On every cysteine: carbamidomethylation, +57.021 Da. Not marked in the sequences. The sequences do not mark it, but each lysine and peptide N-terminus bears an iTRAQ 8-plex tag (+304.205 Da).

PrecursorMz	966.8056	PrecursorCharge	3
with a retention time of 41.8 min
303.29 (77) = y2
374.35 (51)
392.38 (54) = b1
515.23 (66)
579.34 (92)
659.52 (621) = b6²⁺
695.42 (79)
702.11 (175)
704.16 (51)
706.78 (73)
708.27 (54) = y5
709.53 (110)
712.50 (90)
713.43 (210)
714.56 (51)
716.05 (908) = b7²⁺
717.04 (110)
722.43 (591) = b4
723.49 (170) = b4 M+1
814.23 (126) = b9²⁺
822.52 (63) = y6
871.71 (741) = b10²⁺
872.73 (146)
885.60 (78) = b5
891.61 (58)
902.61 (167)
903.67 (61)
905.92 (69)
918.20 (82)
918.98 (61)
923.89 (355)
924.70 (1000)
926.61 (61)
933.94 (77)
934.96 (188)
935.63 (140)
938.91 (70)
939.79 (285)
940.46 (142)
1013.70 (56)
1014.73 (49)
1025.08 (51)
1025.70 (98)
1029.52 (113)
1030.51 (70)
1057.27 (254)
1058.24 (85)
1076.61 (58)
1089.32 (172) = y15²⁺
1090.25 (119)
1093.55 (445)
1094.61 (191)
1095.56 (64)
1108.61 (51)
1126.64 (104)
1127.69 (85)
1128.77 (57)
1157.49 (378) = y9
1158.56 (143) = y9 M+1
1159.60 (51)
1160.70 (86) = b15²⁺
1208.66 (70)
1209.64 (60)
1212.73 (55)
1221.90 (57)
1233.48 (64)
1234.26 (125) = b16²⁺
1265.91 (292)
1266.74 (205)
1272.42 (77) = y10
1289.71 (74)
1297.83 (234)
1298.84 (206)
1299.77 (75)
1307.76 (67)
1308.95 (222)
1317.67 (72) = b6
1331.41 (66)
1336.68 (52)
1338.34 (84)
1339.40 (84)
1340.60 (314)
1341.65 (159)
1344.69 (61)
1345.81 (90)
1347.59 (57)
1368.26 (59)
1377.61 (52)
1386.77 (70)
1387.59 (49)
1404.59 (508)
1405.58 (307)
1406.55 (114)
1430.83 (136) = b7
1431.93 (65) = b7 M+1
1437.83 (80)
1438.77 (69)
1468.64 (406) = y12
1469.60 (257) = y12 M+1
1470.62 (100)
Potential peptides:
* SSQDYKIPVDSM[Oxidation]TNEM[Oxidation]EQR 99%
PTMs: oxidation on M12 and oxidation on M16 | Chemical formula: C106[13C]14H196N32[15N]2O44S2 | Cleavages seen: 12 of 18 | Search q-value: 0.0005 | From protein: Integrator complex subunit 7 (Ints7, A0ABK0LTG8)

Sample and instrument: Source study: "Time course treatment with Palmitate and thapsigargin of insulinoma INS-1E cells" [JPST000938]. Species of origin: Rattus rattus. Conditions of this sample: material: INS-1E insulinoma cells; strain: INS-1E. The digest was prepared with trypsin. Fragmentation by CID; spectra measured on LTQ Orbitrap Velos. Low-resolution MS/MS; allow 0.5 m/z on fragment masses.